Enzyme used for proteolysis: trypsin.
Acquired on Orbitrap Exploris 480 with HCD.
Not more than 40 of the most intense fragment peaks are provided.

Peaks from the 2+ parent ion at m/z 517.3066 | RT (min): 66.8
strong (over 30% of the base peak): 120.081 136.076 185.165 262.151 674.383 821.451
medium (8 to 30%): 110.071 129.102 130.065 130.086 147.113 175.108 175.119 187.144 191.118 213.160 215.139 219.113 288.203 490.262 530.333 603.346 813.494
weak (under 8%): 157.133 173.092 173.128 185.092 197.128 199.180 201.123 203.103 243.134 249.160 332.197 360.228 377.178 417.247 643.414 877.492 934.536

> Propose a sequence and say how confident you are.
VIFAILDSR
Conf.: very strong, 99%
Could also be: none found

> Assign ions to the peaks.
120.08: F immonium | 175.12: y1 | 185.17: a2 | 191.12: FA-CO internal | 213.16: b2 | 219.11: FA internal | 262.15: y2 | 332.20: IFA internal | 360.23: b3 | 377.18: y3 | 490.26: y4 | 603.35: y5 | 674.38: y6 | 821.45: y7 | 934.54: y8